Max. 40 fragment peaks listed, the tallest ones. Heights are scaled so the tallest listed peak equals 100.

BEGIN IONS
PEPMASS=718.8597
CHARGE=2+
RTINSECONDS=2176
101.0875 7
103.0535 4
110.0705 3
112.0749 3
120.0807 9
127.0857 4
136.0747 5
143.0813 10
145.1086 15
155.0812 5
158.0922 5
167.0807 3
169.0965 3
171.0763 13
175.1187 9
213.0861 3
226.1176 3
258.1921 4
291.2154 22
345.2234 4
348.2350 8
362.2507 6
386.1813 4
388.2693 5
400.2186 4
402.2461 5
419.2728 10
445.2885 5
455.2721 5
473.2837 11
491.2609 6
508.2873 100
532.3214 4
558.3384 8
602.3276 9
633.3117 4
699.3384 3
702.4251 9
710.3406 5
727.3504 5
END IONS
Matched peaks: imm. Y = 136.07 | whole tag = 145.11 | y1-17 = 158.09 | y1 = 175.12 | DP internal = 213.09 | b1 = 258.19 | b2 = 345.22 | a3 = 445.29 | b3-18 = 455.27 | b3 = 473.28 | y4-17 = 491.26 | y4 = 508.29 | b4 = 602.33 | b5-18 = 699.34 | prec-17^2+ = 710.34
First choice: (itraq4)-LSQEDPDYGIR, 99%
PTMs: an iTRAQ 4-plex tag on the N-terminus
Monoisotopic mass: 1435.7065 Da
Intensity explained: 54%
Cleavages seen: 6 of 10
Source protein: Catalase (CAT, P04040)
Species: Homo sapiens
Precursor neutral mass: 1435.705 Da
Residues whose order the peaks leave open: D5-D7, Y8-I10

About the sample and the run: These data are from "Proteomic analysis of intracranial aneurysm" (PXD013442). Species: Homo sapiens. Sample details: material: brain vessel tissue; groups in itraq mix: control and three intracranial aneurysm subgroups (pooled). Digest: trypsin. Run on LTQ Orbitrap, fragmented with HCD.